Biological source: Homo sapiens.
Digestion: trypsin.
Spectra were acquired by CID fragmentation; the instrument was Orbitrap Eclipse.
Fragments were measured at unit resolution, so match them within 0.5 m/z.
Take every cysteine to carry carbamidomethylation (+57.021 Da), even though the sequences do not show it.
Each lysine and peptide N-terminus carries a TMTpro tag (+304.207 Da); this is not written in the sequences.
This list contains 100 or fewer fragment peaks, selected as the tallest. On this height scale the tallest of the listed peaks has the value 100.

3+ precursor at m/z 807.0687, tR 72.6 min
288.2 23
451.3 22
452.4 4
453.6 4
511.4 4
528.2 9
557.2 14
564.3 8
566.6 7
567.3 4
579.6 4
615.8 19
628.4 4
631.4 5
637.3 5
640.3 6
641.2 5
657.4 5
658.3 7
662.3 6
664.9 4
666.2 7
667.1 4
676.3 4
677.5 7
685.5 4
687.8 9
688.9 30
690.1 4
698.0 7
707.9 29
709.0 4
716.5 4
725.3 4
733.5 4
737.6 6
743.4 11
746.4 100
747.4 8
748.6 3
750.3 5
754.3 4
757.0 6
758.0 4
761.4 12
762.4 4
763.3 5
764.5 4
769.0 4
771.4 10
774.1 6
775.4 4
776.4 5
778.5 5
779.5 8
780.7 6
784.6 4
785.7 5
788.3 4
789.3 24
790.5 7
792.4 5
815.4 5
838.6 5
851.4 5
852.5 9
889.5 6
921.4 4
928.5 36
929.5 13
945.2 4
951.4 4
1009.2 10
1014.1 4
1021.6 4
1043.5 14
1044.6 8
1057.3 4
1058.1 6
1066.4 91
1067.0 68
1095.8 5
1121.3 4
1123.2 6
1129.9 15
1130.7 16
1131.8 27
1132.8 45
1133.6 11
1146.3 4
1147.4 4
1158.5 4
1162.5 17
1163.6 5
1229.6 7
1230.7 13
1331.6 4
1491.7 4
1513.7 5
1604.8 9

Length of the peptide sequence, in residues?
17 residues.

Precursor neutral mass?
2418.184 Da, the result of (m/z minus 1.00728) times 3.

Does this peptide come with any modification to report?
No.

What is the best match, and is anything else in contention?
SMNLRPEEDDIPWEDLR, almost certain

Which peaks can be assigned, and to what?
y2 at 288.2 | b8++ at 631.4 | b3 at 637.3 | b9++ at 688.9 | b10++ at 746.4 | b4 at 750.3 | y6 at 815.4 | b12++ at 851.4 | b5-NH3 at 889.5 | y7 at 928.5 | y7 isotope at 929.5 | b14++ at 1009.2 | y8 at 1043.5 | y8 isotope at 1044.6 | b15++ at 1066.4 | b16++ at 1123.2 | b7 at 1132.8 | b7 isotope at 1133.6 | y9 at 1158.5 | b10 at 1491.7 | y12 at 1513.7 | b11 at 1604.8

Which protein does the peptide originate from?
N-alpha-acetyltransferase 25, NatB auxiliary subunit (NAA25, Q14CX7), residues 637 to 653.

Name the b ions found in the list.
b3, b4, b7, b8, b9, b10, b11, b12, b14, b15 and b16.

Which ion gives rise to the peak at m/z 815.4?
The identity of the m/z 815.4 peak is y6: the last 6 residues (PWEDLR), charge 1+.

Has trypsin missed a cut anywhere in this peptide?
None.